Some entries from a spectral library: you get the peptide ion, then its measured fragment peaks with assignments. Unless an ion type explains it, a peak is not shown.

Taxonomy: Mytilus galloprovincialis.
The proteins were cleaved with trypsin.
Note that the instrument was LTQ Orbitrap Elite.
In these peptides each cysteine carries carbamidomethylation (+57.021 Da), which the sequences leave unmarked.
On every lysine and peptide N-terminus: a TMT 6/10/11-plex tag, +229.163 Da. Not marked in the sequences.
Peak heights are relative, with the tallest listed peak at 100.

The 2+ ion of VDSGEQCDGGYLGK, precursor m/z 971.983
136.075: 9 immonium Y;
230.170: 100 intact tag;
301.243: 15 a1;
329.239: 19 b1;
376.276: 18 y1;
433.297: 23 y2;
444.264: 18 b2;
546.380: 20 y3;
717.358: 16 b5;
823.487: 16 y6
Probability: 0.99

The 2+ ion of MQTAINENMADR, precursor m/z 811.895
158.092: 8 y1-NH3;
175.119: 68 y1;
230.170: 100 intact tag;
273.119: 10 y2-NH3;
333.216: 24 a1;
344.157: 7 y3-NH3;
358.136: 7 NEN internal;
361.211: 28 b1;
489.269: 25 b2;
589.241: 8 y5-NH3;
590.317: 26 b3;
606.267: 19 y5;
633.361: 9 a4;
661.354: 49 b4;
774.438: 29 b5;
849.352: 15 y7;
888.479: 15 b6;
962.435: 8 y8;
1017.531: 7 b7;
1033.474: 13 y9;
1134.518: 15 y10;
1262.579: 11 y11
Probability: 0.99

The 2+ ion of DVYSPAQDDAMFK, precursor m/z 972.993
136.076: 6 immonium Y;
230.170: 100 intact tag;
297.156: 9 PAQ internal;
345.197: 100 b1;
376.276: 29 y1;
412.183: 6 PAQD internal;
416.271: 46 a2;
444.265: 42 b2;
523.344: 22 y2;
527.209: 6 PAQDD internal;
579.334: 15 a3;
607.328: 53 b3;
654.386: 19 y3;
666.367: 15 a4;
676.353: 10 b4-H2O;
694.362: 42 b4;
725.420: 19 y4;
840.450: 17 y5;
862.448: 5 b6;
955.473: 9 y6;
1154.562: 8 y8
Probability: 0.99

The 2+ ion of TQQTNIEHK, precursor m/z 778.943
110.071: 9 immonium H;
230.170: 100 intact tag;
303.223: 24 a1;
331.217: 28 b1;
376.275: 44 y1;
431.282: 8 a2;
459.276: 24 b2;
513.334: 51 y2;
559.338: 10 a3;
587.335: 21 b3;
642.376: 20 y3;
660.388: 7 a4;
688.383: 12 b4;
774.429: 12 a5;
802.424: 49 b5;
869.503: 8 y5;
887.512: 11 a6;
915.508: 21 b6;
970.549: 7 y6;
1044.553: 21 b7;
1556.868: 14 prec
Probability: 0.99